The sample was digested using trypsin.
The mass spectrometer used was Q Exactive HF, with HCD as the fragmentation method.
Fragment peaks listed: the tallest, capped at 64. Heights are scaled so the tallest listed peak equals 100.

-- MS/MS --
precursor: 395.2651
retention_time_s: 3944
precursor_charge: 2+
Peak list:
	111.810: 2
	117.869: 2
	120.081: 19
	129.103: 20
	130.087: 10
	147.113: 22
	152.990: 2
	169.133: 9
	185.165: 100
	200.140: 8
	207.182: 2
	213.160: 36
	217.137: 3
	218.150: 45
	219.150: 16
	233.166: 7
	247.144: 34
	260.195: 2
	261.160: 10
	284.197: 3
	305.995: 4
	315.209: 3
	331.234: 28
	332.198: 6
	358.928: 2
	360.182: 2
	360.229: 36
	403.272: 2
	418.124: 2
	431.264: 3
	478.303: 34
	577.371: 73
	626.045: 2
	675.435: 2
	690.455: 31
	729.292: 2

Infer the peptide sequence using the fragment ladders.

With a charge of 2+, the precursor at m/z 395.2651 amounts to 788.516 Da as a neutral molecule.

Starting from water plus a proton (19.018), the y series reads from the C-terminus:
y1 147.113: +128.095 = K
y2 218.150: +71.037 = A
y3 331.234: +113.084 = L/I
y4 478.303: +147.069 = F
y5 577.371: +99.068 = V
y6 690.455: +113.084 = L/I
Last y ion to whole peptide (MH+): 99.07 = V

The peptide in the match is VLVFLAK, at 788.516 Da by calculation. Caveat: nothing in these steps tells L from I.

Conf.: 99%
Identified fragments: y1 (147.113); y2 (218.150); y3 (331.234); y4 (478.303); y5 (577.371); y6 (690.455); b2 (213.160); y1-H2O (129.103); y1-NH3 (130.087); y2-H2O (200.140); a2 (185.165); int(VF-CO) (219.150); int(FL-CO) (233.166); int(VF) (247.144); int(FL) (261.160); int(FLA) (332.198); int(LVF) (360.229); int(VFLA) (431.264); Imm-F (120.081)